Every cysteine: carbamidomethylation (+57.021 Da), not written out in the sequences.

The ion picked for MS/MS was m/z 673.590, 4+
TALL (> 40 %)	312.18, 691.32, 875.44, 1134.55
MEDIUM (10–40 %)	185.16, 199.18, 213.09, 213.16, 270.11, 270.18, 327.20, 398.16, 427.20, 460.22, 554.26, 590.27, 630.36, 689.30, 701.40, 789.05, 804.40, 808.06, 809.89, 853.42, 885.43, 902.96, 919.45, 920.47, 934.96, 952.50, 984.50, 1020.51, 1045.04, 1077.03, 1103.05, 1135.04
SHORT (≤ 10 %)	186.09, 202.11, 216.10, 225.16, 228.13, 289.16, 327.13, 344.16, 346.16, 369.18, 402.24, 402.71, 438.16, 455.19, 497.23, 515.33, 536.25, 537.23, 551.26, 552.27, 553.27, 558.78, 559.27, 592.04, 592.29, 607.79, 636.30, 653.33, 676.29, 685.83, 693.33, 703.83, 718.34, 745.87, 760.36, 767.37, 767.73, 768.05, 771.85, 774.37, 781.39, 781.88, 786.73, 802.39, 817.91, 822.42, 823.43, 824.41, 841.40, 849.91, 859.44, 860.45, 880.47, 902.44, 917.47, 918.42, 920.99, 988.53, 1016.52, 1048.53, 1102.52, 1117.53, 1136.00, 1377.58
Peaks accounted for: 312.18 is y2, 427.20 is y3, 590.27 is y4, 691.32 is y5, 346.16 is y5^2, 804.40 is y6, 402.71 is y6^2, 875.44 is y7, 771.85 is y12^2, 849.91 is y13^2, 885.43 is y14^2, 934.96 is y15^2, 984.50 is y16^2, 1048.53 is y17^2, 1077.03 is y18^2, 1134.55 is y19^2, 789.05 is y20^3, 808.06 is y21^3, 270.18 is b3, 327.20 is b4, 823.43 is b9, 817.91 is y13-CH4SO^2, 841.40 is y13-NH3^2, 853.42 is y14-CH4SO^2, 902.96 is y15-CH4SO^2, 952.50 is y16-CH4SO^2, 1016.52 is y17-CH4SO^2, 1045.04 is y18-CH4SO^2, 186.09 is internal GQ, 213.09 is internal PD, 228.13 is internal QV, 270.11 is internal GPD, 327.13 is internal GPDG, 369.18 is internal VGPD, 398.16 is internal PDGQ
Peptide candidates:
* AVVGPDGQVVARPM[Oxidation]M[Oxidation]YLALTYDHR - 0.99
Theoretical neutral mass: 2690.3309 Da; Matched intensity: 54%; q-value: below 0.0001

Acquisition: Sampled organism(s): Ectocarpus siliculosus. Sample details: strain: Ec32; material: histones from isolated nuclei; extract: acid-extracted histones, SDS-PAGE gel band, protease digest. Digestion: trypsin. MS instrument: Q Exactive HF-X | fragmentation: HCD.